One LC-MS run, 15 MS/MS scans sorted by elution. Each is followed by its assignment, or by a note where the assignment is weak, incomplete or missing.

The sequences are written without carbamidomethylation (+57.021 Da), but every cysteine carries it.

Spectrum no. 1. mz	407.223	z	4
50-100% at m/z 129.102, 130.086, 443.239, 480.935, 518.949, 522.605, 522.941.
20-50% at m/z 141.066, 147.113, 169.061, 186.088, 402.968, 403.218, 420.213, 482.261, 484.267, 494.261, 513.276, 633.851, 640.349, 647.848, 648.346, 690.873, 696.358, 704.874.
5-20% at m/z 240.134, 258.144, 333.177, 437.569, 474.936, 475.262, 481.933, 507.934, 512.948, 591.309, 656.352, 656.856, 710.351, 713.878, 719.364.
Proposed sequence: ANLARHHRLHSGEK, 0.99
Formula: C68H112N28O19 | Backbone bonds with an ion: 7 of 13
Ions assigned:
m/z 129.102: y1-H2O
m/z 130.086: y1-NH3
m/z 147.113: y1
m/z 169.061: b2-NH3
m/z 186.088: b2
m/z 258.144: y2-H2O
m/z 333.177: y3
m/z 402.968: prec-NH3(4+)
m/z 403.218: prec-NH3(4+)+i
m/z 420.213: y4
m/z 443.239: y11(3+)
m/z 480.935: y12(3+)
m/z 482.261: y8(2+)
m/z 518.949: y13(3+)

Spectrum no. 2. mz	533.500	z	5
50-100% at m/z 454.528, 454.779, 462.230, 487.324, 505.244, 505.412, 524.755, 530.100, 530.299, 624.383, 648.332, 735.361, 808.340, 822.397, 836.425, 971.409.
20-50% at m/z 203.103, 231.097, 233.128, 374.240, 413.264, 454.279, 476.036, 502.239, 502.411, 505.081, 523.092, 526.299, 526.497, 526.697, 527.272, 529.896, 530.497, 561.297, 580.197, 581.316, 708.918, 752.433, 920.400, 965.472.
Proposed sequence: RQKPSVHSRQLVSKPLSSSVSNNK, 0.90
Formula: C112H195N39O36 | Backbone bonds with an ion: 8 of 23
Ions assigned:
m/z 413.264: b3
m/z 462.230: y4
m/z 529.896: prec-H2O(5+)
m/z 530.100: prec-NH3(5+)
m/z 530.299: b9-NH3(2+)
m/z 561.297: y5
m/z 648.332: y6
m/z 708.918: b12(2+)
m/z 735.361: y7
m/z 752.433: b13(2+)
m/z 822.397: y8

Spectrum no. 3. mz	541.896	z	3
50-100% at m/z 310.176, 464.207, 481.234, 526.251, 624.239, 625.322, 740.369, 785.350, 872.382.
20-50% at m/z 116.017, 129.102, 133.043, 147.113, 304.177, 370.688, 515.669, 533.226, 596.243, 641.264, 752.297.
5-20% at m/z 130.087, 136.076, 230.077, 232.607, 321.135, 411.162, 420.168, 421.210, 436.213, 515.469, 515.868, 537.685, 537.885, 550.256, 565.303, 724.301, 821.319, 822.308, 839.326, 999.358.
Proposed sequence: RFCCQSCVSEYK, 0.99
Formula: C66H102N20O22S3 | Backbone bonds with an ion: 9 of 11
Ions assigned:
m/z 129.102: y1-H2O
m/z 130.087: y1-NH3
m/z 133.043: imm C(cam)
m/z 136.076: imm Y
m/z 147.113: y1
m/z 232.607: b3(2+)
m/z 304.177: b2
m/z 310.176: y2
m/z 411.162: b6-H2O(2+)
m/z 420.168: b6(2+)
m/z 421.210: y3-H2O
m/z 436.213: a3
m/z 464.207: b3
m/z 526.251: y4
m/z 596.243: a4
m/z 624.239: b4
m/z 625.322: y5
m/z 724.301: a5
m/z 752.297: b5
m/z 785.350: y6
m/z 821.319: b6-H2O
m/z 822.308: b6-NH3
m/z 839.326: b6
m/z 872.382: y7
m/z 999.358: b7

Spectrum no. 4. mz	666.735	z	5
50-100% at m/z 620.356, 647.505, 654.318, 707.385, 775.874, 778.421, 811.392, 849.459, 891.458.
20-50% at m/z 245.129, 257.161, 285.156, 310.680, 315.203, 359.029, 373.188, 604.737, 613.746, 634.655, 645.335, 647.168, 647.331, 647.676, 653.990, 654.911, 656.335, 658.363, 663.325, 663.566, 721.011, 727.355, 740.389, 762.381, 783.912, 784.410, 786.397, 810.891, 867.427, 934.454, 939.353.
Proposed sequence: AAAAPFQTSQASASAPRHQPASASSTAASPAHPAK isolated at M+1, 0.60
Ions assigned:
m/z 257.161: a4
m/z 285.156: b4
m/z 310.680: y6(2+)
m/z 315.203: y3
m/z 373.188: internal PFQ
m/z 620.356: y6
m/z 707.385: y7
m/z 762.381: y24(3+)
m/z 778.421: y8
m/z 849.459: y9
m/z 867.427: b18-NH3(2+)

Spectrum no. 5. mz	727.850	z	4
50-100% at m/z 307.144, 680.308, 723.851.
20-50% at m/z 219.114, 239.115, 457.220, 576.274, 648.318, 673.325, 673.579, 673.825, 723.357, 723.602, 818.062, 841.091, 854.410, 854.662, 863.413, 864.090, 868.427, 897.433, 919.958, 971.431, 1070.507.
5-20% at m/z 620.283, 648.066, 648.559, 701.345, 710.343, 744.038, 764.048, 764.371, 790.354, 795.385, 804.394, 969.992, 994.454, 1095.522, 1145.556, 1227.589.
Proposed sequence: AFTHYSTYVLHERAHTGEKPFECK, 0.90
Formula: C131H190N36O38S | Backbone bonds with an ion: 10 of 23
Ions assigned:
m/z 219.114: b2
m/z 239.115: internal TH
m/z 307.144: y2
m/z 457.220: b4
m/z 620.283: b5
m/z 648.066: y21(4+)
m/z 648.318: y21(4+)+i
m/z 673.325: y22(4+)
m/z 673.579: y22(4+)+i
m/z 673.825: y22(4+)+2i
m/z 680.308: y5
m/z 723.357: prec-H2O(4+)
m/z 723.602: prec-NH3(4+)
m/z 723.851: prec-NH3(4+)+i
m/z 790.354: b7-H2O
m/z 818.062: y20(3+)
m/z 854.410: y14-H2O(2+)
m/z 863.413: y14(2+)
m/z 897.433: y22(3+)
m/z 919.958: y15(2+)
m/z 971.431: b8
m/z 1070.507: b9
m/z 1095.522: y9

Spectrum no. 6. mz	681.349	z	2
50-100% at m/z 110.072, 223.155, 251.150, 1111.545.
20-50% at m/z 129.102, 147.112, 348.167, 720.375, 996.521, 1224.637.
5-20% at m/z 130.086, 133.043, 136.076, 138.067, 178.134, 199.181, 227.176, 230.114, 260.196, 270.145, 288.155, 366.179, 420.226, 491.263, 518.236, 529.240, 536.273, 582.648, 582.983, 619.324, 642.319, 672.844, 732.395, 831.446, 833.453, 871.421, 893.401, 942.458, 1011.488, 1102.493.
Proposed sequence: HLDYITQACLK, 0.99
Formula: C60H96N16O18S | Backbone bonds with an ion: 10 of 10
Ions assigned:
m/z 110.072: imm H
m/z 129.102: y1-H2O
m/z 130.086: y1-NH3
m/z 133.043: imm C(cam)
m/z 136.076: imm Y
m/z 147.112: y1
m/z 223.155: a2
m/z 230.114: internal TQ
m/z 251.150: b2
m/z 260.196: y2
m/z 348.167: b3-H2O
m/z 366.179: b3
m/z 420.226: y3
m/z 491.263: y4
m/z 529.240: b4
m/z 619.324: y5
m/z 642.319: b5
m/z 672.844: prec-NH3(2+)
m/z 720.375: y6
m/z 833.453: y7
m/z 871.421: b7
m/z 942.458: b8
m/z 996.521: y8
m/z 1102.493: b9
m/z 1111.545: y9
m/z 1224.637: y10

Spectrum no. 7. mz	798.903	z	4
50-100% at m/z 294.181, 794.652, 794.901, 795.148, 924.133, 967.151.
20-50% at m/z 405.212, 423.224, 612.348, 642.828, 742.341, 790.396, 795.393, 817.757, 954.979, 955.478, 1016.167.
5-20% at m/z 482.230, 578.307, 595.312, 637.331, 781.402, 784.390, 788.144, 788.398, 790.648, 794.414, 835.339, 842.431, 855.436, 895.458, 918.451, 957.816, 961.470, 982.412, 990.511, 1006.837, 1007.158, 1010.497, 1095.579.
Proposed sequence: QALCRLRQEEPQSLQAAVRTDGFDEFK, 0.90
Formula: C136H218N42O45S | Backbone bonds with an ion: 10 of 26
Ions assigned:
m/z 294.181: y2
m/z 405.212: y3-H2O
m/z 423.224: y3
m/z 578.307: b9(2+)
m/z 642.828: b10(2+)
m/z 742.341: y6
m/z 790.396: b13-NH3(2+)
m/z 794.652: prec-NH3(4+)
m/z 794.901: prec-NH3(4+)+i
m/z 795.148: prec-NH3(4+)+2i
m/z 795.393: prec-NH3(4+)+3i
m/z 817.757: b21(3+)
m/z 842.431: y15(2+)
m/z 855.436: b14(2+)
m/z 924.133: b24(3+)
m/z 954.979: b16(2+)
m/z 955.478: b16(2+)+i
m/z 967.151: b25(3+)
m/z 990.511: b17(2+)
m/z 1010.497: y18-H2O(2+)
m/z 1016.167: b26(3+)

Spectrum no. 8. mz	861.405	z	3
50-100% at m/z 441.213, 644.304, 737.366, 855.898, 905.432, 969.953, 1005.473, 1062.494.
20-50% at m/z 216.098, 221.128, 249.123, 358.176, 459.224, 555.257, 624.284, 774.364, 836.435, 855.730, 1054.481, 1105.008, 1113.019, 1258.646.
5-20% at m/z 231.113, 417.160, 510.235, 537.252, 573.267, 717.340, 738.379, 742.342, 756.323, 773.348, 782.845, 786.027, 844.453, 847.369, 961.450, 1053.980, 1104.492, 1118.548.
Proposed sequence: (pyro)-QVFTNAEVYNCRGSHVLSCMVK, 0.99
Formula: C110H172N32O34S3 | Backbone bonds with an ion: 12 of 21
Ions assigned:
m/z 216.098: internal TN
m/z 221.128: internal FT-CO
m/z 231.113: internal FT-H2O
m/z 249.123: internal FT
m/z 358.176: b3
m/z 441.213: b4-H2O
m/z 459.224: b4
m/z 537.252: y4
m/z 555.257: b5-H2O
m/z 573.267: b5
m/z 624.284: y5
m/z 644.304: b6
m/z 717.340: y12(2+)
m/z 737.366: y6
m/z 742.342: y19(3+)
m/z 756.323: b7-NH3
m/z 773.348: b7
m/z 774.364: y13(2+)
m/z 836.435: y7
m/z 855.730: prec-NH3(3+)
m/z 855.898: y14(2+)
m/z 905.432: y15(2+)
m/z 969.953: y16(2+)
m/z 1005.473: y17(2+)
m/z 1053.980: y18-NH3(2+)
m/z 1054.481: y18-NH3(2+)+i
m/z 1062.494: y18(2+)
m/z 1113.019: y19(2+)

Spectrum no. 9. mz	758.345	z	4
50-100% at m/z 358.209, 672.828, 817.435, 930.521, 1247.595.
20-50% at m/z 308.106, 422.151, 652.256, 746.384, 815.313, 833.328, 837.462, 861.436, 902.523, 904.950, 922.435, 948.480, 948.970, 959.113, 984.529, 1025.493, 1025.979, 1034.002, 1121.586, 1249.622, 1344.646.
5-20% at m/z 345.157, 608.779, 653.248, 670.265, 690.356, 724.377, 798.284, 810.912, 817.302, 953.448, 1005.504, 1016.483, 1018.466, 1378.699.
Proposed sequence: FCNFTYMGNSSTELEQHFLQTHPNK, 0.99
Formula: C133H192N36O42S2 | Backbone bonds with an ion: 17 of 24
Ions assigned:
m/z 308.106: b2
m/z 358.209: y3
m/z 422.151: b3
m/z 652.256: b5-H2O
m/z 653.248: b5-NH3
m/z 670.265: b5
m/z 724.377: y6
m/z 746.384: y12(2+)
m/z 810.912: y13(2+)
m/z 815.313: b6-H2O
m/z 833.328: b6
m/z 837.462: y7
m/z 861.436: y14(2+)
m/z 904.950: y15(2+)
m/z 948.480: y16(2+)
m/z 984.529: y8
m/z 1005.504: y17(2+)
m/z 1025.493: y18-NH3(2+)
m/z 1034.002: y18(2+)
m/z 1121.586: y9
m/z 1378.699: y11

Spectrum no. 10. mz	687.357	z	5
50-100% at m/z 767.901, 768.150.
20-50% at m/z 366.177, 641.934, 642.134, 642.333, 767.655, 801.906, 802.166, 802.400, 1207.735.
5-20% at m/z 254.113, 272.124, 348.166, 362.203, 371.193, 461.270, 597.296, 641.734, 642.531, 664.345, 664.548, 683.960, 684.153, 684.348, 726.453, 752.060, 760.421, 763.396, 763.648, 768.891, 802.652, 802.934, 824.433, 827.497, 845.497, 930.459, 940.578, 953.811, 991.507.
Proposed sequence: DLHPRDIDAFWLQRQLSRFYDDAIVSQK, 0.60
Ions assigned:
m/z 348.166: b3-H2O
m/z 362.203: y3
m/z 366.177: b3
m/z 461.270: y4
m/z 641.734: y26(5+)
m/z 641.934: y26(5+)+i
m/z 642.134: y26(5+)+2i
m/z 642.333: y26(5+)+3i
m/z 664.345: y27(5+)
m/z 664.548: y27(5+)+i
m/z 683.960: prec-NH3(5+)
m/z 760.421: y7
m/z 824.433: y20(3+)
m/z 953.811: b23(3+)
m/z 991.507: b24(3+)

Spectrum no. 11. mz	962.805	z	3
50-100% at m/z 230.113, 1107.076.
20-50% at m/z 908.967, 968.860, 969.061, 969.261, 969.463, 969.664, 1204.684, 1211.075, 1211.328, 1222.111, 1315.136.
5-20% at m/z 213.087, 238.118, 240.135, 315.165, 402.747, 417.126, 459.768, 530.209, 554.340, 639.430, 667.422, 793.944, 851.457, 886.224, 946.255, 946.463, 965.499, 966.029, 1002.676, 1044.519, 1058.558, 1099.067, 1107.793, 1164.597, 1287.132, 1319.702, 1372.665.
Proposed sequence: (carb)-TLGEDDPWLDDTAAWIERSRQLQK, 0.90
Formula: C125H192N36O43 | Backbone bonds with an ion: 10 of 23
Ions assigned:
m/z 240.135: b2-H2O
m/z 315.165: b3
m/z 417.126: internal GEDD
m/z 793.944: y13(2+)
m/z 851.457: y14(2+)
m/z 908.967: y15(2+)
m/z 965.499: y16(2+)
m/z 1058.558: y17(2+)
m/z 1107.076: y18(2+)
m/z 1164.597: y19(2+)
m/z 1222.111: y20(2+)
m/z 1315.136: y22(2+)

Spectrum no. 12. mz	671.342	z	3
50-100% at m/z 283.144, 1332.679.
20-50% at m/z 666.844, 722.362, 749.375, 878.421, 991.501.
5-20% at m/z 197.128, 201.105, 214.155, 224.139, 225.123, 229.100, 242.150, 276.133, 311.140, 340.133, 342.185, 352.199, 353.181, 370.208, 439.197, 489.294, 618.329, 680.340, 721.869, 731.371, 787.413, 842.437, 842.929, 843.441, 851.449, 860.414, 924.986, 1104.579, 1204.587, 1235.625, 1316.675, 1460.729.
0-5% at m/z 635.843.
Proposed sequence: YFQLQPMLLEMERWK, 0.99
Formula: C94H142N22O23S2 | Backbone bonds with an ion: 12 of 14
Ions assigned:
m/z 201.105: internal PM-CO
m/z 214.155: internal QL-CO
m/z 229.100: internal PM
m/z 242.150: internal QL
m/z 276.133: internal FQ
m/z 283.144: a2
m/z 311.140: b2
m/z 342.185: internal PML
m/z 370.208: internal QLQ
m/z 439.197: b3
m/z 489.294: y3
m/z 618.329: y4
m/z 666.844: y10(2+)
m/z 680.340: b5
m/z 721.869: y11-H2O(2+)
m/z 722.362: y11-NH3(2+)
m/z 731.371: y5-H2O
m/z 749.375: y5
m/z 787.413: y12(2+)
m/z 842.437: y13-H2O(2+)
m/z 842.929: y13-NH3(2+)
m/z 851.449: y13(2+)
m/z 860.414: y6-H2O
m/z 878.421: y6
m/z 924.986: y14(2+)
m/z 991.501: y7
m/z 1104.579: y8
m/z 1235.625: y9
m/z 1332.679: y10
m/z 1460.729: y11

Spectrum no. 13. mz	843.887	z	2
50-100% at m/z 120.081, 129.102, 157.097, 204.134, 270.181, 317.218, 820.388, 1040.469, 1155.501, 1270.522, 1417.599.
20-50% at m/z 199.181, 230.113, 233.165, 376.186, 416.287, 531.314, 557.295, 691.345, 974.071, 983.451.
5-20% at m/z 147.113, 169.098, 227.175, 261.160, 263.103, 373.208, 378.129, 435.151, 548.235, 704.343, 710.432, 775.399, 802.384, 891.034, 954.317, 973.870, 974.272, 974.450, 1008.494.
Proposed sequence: (carb)-LLFDDGYECDVLGK, 0.99
Formula: C74H111N17O26S | Backbone bonds with an ion: 13 of 13
Ions assigned:
m/z 120.081: imm F
m/z 129.102: a1
m/z 147.113: y1
m/z 157.097: b1
m/z 204.134: y2
m/z 233.165: internal LF-CO
m/z 261.160: internal LF
m/z 263.103: internal FD
m/z 270.181: b2
m/z 317.218: y3
m/z 376.186: internal LFD
m/z 378.129: internal FDD
m/z 416.287: y4
m/z 435.151: internal FDDG
m/z 531.314: y5
m/z 691.345: y6
m/z 802.384: y7-H2O
m/z 820.388: y7
m/z 983.451: y8
m/z 1040.469: y9
m/z 1155.501: y10
m/z 1270.522: y11
m/z 1417.599: y12

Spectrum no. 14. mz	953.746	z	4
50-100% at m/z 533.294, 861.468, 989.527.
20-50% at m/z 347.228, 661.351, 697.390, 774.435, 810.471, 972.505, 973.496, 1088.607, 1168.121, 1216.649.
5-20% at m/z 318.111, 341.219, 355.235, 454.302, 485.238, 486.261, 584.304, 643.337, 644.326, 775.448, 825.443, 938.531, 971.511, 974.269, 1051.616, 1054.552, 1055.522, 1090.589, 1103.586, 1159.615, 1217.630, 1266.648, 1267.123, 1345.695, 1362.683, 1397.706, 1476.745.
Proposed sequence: IIGAVDQIQLTQAQLEERQAEMEGAVQSIQGELSK isolated at M+1, 0.90
Formula: C161H272N46O58S | Backbone bonds with an ion: 17 of 34
Ions assigned:
m/z 318.111: internal MEG
m/z 341.219: internal IGAV
m/z 347.228: y3
m/z 355.235: b4
m/z 454.302: b5
m/z 485.238: internal DQIQ
m/z 486.261: y9-H2O(2+)
m/z 533.294: y5
m/z 643.337: y6-H2O
m/z 644.326: y6-NH3
m/z 661.351: y6
m/z 697.390: b7
m/z 774.435: y7
m/z 810.471: b8
m/z 861.468: y8
m/z 938.531: b9
m/z 971.511: y9-H2O
m/z 972.505: y9-NH3
m/z 989.527: y9
m/z 1051.616: b10
m/z 1088.607: y10
m/z 1103.586: b20(2+)
m/z 1168.121: b21(2+)
m/z 1216.649: y12
m/z 1345.695: y13
m/z 1476.745: y14

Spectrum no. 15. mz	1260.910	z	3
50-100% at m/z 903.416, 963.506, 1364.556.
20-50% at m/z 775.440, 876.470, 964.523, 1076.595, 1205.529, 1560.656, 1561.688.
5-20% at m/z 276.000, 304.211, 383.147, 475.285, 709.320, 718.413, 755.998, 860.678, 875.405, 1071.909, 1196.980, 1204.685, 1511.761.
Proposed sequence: QMQRFNVGEDCPVFDGLFEFCQLSTGGSVASAVK, 0.90
Formula: C164H250N44O53S3 | Backbone bonds with an ion: 10 of 33
Ions assigned:
m/z 475.285: y5
m/z 718.413: y8
m/z 775.440: y9
m/z 876.470: y10
m/z 963.506: y11
m/z 1076.595: y12
m/z 1205.529: b10
m/z 1511.761: y15
m/z 1560.656: b27(2+)
m/z 1561.688: b13

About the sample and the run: Material from Homo sapiens was analysed. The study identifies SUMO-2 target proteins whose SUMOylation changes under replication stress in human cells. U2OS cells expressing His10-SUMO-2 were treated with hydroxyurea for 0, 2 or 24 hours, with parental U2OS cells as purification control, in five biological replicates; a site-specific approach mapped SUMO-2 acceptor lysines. Sample details: strain: U2OS; treatment: untreated; time: 0 h; extract: His10-SUMO-2 conjugate purification (denaturing). Digestion protease: trypsin. How were the ions fragmented? By HCD.